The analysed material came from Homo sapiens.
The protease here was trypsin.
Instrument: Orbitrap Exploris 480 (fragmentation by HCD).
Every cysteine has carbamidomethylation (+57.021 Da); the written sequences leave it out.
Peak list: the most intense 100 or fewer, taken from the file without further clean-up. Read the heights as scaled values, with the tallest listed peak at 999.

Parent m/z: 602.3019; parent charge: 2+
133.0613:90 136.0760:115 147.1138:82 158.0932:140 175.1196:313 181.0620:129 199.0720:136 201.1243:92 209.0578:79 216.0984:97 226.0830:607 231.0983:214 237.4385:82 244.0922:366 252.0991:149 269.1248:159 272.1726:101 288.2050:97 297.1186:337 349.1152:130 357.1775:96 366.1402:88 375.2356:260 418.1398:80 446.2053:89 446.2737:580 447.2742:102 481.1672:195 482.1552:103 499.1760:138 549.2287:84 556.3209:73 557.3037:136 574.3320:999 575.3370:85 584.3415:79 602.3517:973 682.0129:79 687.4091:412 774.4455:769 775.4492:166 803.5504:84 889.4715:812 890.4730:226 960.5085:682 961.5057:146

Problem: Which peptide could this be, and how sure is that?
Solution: ENADSLQASLR
Assignment confidence: 0.99

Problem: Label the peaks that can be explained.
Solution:
574.3320 → y5
889.4715 → y8
774.4455 → y7
960.5085 → y9
226.0830 → b2-H2O
446.2737 → y4
687.4091 → y6
244.0922 → b2
297.1186 → b3-H2O
175.1196 → y1
375.2356 → y3
890.4730 → y8+i
775.4492 → y7+i
961.5057 → y9+i
158.0932 → y1-NH3
499.1760 → b5-H2O
557.3037 → y5-NH3
447.2742 → y4+i
216.0984 → a2
288.2050 → y2
201.1243 → SL internal
575.3370 → y5+i
556.3209 → y5-H2O